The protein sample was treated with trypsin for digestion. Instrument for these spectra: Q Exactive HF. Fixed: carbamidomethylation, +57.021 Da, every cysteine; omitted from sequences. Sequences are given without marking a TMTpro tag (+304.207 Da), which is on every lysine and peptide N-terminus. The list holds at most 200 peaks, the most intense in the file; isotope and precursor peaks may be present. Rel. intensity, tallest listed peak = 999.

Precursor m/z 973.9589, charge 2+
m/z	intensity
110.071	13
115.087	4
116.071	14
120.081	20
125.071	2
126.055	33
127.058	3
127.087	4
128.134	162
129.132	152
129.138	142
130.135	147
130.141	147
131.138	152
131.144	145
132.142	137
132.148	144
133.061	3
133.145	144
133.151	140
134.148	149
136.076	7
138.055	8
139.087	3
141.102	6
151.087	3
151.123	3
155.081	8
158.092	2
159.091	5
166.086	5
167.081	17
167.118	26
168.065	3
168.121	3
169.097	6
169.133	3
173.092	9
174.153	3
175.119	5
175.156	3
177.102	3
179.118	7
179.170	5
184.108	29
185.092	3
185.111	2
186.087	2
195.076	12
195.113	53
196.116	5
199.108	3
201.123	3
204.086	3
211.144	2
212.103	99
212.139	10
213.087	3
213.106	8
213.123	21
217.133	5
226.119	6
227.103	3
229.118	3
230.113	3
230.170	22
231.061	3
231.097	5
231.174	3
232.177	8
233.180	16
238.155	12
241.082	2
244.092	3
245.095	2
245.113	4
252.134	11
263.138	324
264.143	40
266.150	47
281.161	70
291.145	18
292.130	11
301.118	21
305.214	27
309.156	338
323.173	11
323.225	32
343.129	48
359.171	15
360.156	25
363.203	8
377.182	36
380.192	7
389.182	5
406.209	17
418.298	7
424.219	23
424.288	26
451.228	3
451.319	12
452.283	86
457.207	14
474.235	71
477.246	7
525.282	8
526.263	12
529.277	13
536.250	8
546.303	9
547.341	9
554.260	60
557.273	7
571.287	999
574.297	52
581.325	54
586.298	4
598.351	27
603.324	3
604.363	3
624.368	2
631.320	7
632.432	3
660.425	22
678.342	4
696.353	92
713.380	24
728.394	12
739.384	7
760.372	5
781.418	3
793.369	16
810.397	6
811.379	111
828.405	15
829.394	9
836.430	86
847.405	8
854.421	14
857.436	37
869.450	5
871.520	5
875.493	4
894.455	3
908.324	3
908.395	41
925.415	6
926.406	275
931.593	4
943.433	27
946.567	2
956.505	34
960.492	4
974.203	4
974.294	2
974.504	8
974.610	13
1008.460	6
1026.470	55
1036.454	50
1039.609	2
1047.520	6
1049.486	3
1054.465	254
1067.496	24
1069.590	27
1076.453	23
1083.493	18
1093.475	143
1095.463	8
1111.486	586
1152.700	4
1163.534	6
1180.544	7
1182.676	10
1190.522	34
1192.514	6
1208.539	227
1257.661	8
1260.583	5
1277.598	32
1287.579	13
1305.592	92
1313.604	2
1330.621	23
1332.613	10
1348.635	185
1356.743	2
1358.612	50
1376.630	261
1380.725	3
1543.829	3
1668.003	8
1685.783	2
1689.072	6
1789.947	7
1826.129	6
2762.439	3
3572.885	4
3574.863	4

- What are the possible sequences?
  FEDDDQGPPAPPNPF - 0.99

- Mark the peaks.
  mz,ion
166.086,y1
263.138,y2
377.182,y3
474.235,y4
571.287,y5
739.384,y7
836.430,y8
452.283,b1
581.325,b2
696.353,b3
811.379,b4
926.406,b5
1054.465,b6
1111.486,b7
1208.539,b8
1305.592,b9
1376.630,b10
359.171,y3-H2O
360.156,y3-NH3
457.207,y4-NH3
554.260,y5-NH3
678.342,b3-H2O
793.369,b4-H2O
908.395,b5-H2O
1036.454,b6-H2O
1093.475,b7-H2O
1190.522,b8-H2O
1287.579,b9-H2O
1358.612,b10-H2O
424.288,a1
1026.470,a6
1083.493,a7
1180.544,a8
1277.598,a9
1348.635,a10
127.087,internal GP-CO
141.102,internal PA-CO
155.081,internal GP
158.092,internal QG-CO
167.118,internal PP-CO
169.097,internal PA
184.108,internal PN-CO
186.087,internal QG
195.113,internal PP
212.103,internal PN
231.061,internal DD
244.092,internal DQ
252.134,internal GPP
266.150,internal PPA
309.156,internal PPN
323.173,internal GPPA
363.203,internal PPAP
380.192,internal QGPP
406.209,internal PPNP
477.246,internal PAPPN
574.297,internal PPAPPN
120.081,imm(F)
305.214,intact tag
128.134,reporter
129.132,reporter
129.138,reporter
130.135,reporter
130.141,reporter
131.138,reporter
131.144,reporter
132.142,reporter
132.148,reporter
133.145,reporter
133.151,reporter
134.148,reporter
168.121,internal PP-CO M+1
185.111,internal PN-CO M+1
196.116,internal PP M+1
213.106,internal PN M+1
264.143,y2 M+1

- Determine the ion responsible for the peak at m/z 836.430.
  m/z 836.430 is due to y8, that is, the last 8 residues (PPAPPNPF), charge 1+.

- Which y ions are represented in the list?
  y1, y2, y3, y4, y5, y7 and y8.